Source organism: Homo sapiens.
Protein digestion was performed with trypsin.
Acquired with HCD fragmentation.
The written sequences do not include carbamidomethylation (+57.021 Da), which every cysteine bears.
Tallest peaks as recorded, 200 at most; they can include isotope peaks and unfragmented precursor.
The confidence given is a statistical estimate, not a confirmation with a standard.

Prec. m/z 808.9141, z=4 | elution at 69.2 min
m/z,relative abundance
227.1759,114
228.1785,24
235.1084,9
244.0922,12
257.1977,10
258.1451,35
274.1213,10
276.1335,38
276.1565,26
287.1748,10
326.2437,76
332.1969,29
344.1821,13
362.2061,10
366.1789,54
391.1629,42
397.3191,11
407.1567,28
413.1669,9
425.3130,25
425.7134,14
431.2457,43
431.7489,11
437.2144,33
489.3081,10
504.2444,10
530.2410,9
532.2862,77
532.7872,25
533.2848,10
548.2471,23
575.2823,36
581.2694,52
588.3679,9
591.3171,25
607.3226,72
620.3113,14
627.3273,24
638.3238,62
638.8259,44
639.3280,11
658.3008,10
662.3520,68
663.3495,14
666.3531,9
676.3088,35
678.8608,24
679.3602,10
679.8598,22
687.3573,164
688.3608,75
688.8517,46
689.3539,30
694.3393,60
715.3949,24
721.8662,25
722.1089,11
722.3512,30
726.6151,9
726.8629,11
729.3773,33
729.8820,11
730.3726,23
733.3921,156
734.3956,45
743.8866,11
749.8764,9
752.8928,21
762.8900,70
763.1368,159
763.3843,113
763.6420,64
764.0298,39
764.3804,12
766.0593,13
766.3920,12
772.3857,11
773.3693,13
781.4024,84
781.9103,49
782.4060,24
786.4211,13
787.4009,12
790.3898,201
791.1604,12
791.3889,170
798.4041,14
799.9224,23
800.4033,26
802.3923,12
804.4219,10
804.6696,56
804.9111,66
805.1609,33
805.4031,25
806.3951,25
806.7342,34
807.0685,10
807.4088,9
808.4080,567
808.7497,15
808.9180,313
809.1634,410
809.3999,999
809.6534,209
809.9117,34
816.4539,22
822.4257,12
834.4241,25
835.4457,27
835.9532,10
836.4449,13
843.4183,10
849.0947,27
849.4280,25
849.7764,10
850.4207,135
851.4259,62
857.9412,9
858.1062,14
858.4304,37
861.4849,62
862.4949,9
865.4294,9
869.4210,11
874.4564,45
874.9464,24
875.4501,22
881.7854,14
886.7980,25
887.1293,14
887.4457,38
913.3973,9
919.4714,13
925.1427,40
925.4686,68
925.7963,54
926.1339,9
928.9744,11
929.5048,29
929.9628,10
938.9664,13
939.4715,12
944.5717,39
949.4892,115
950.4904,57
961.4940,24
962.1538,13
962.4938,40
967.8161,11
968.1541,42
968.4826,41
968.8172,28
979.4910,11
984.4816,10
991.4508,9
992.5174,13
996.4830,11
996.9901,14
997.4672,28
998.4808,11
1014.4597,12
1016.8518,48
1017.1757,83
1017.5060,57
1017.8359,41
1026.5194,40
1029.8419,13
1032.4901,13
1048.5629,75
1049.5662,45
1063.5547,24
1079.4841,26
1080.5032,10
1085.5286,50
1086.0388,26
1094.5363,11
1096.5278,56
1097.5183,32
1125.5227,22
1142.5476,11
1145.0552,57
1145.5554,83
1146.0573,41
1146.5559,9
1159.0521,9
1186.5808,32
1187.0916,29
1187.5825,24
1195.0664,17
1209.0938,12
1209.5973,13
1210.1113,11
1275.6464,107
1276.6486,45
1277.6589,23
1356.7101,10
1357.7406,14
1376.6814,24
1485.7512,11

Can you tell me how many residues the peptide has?
Residue count: 29.

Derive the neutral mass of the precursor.
Evaluating 4 × (m/z − 1.00728) gives 3231.627 Da.

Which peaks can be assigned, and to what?
y2 +EK at 276.1565 | y5 +MAL at 591.3171 | y6 +A at 662.3520 | y7 +A at 733.3921 | y8 +K at 861.4849 | y8^2 at 431.2457 | y9 +M at 992.5174 | y10 +A at 1063.5547 | y10^2 at 532.2862 | y12 +PD at 1275.6464 | y12^2 at 638.3238 | y13 +T at 1376.6814 | y13^2 at 688.8517 | y14^2 +K at 752.8928 | y15^2 +G at 781.4024 | y16^2 +W at 874.4564 | y17^2 +E at 938.9664 | y18^2 +D at 996.4830 | y20^2 +AE at 1096.5278 | y21^2 +P at 1145.0552 | y22^2 +K at 1209.0938 | y22^3 at 806.3951 | y23^3 +K at 849.0947 | y24^3 +I at 886.7980 | y26^3 +QD at 967.8161 | y27^3 +F at 1016.8518 | y28^4 +L at 791.1604 | b3 +ALF at 332.1969 | b5 +QD at 575.2823 | b7 +IK at 816.4539 | b8 +K at 944.5717 | b12 at 1356.7101 | b12^2 at 678.8608 | b13 +E at 1485.7512 | b16^2 +WGK at 928.9744 | b17^2 +T at 979.4910 | b19^2 +PD at 1085.5286 | b21^2 +AM at 1186.5808 | b25^3 at 925.1427 | y2-18 at 258.1451 | y7-18 at 715.3949 | y14-18^2 at 743.8866 | y16-18^2 at 865.4294 | y17-18^2 at 929.9628 | precursor-18^4 at 804.4219 | precursor-17^4 at 804.6696 | precursor^4 at 808.9180 | int. AAM at 274.1213 | int. FQD at 391.1629 | int. PAED at 413.1669 | int. LFQD at 504.2444 | y8^2+i at 431.7489 | y10^2+i at 532.7872 | y10^2+2i at 533.2848 | y12^2+i at 638.8259 | y12^2+2i at 639.3280 | y6+i at 663.3495 | b12^2+i at 679.3602 | y13^2+i at 689.3539 | y7+i at 734.3956 | y15^2+i at 781.9103 | y15^2+2i at 782.4060 | y22^3+i at 806.7342 | y22^3+2i at 807.0685 | y22^3+3i at 807.4088 | precursor^4+i at 809.1634 | y23^3+i at 849.4280 | y8+i at 862.4949 | y24^3+i at 887.1293 | y17^2+i at 939.4715 | y18^2+i at 996.9901 | b19^2+i at 1086.0388 | y21^2+i at 1145.5554 | y21^2+2i at 1146.0573 | y21^2+3i at 1146.5559 | b21^2+i at 1187.0916 | y22^2+i at 1209.5973 | y12+i at 1276.6486 | y12+2i at 1277.6589

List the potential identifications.
ALFQDIKKPAEDEWGKTPDAMKAAMALEK (near certain)